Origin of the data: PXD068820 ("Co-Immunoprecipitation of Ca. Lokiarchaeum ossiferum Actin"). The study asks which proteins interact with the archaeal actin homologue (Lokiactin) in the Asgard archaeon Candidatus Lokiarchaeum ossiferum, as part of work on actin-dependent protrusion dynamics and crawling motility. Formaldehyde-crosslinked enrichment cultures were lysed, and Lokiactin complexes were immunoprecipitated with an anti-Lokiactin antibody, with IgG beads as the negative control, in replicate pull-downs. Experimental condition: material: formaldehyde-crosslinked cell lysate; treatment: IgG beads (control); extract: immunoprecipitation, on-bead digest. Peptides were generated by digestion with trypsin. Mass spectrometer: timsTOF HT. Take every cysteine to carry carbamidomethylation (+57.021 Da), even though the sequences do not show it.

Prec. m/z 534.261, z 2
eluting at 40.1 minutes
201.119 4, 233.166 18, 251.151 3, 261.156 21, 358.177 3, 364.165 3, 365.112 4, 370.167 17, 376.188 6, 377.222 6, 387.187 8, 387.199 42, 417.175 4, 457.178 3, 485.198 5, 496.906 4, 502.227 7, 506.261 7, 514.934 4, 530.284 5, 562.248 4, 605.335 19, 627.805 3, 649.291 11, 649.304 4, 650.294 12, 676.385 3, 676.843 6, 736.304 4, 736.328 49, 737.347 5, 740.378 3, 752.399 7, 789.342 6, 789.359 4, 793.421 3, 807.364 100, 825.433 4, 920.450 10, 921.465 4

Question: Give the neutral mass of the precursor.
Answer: Applying (m/z − 1.00728) × 2 yields 1066.507 Da.

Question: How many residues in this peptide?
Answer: Number of residues: 9.

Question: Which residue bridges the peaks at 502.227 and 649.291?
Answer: The gap comes to 147.064. The residue that fits is phenylalanine (F), residue mass 147.068.

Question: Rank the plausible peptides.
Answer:
1) FLASFDPDR, 0.99

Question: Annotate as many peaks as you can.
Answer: y3 at 387.199 | y4 at 502.227 | y5 at 649.291 | y6 at 736.328 | y7 at 807.364 | y8 at 920.450 | b2 at 261.156 | y3-NH3 at 370.167 | y4-NH3 at 485.198 | y7-H2O at 789.359 | a2 at 233.166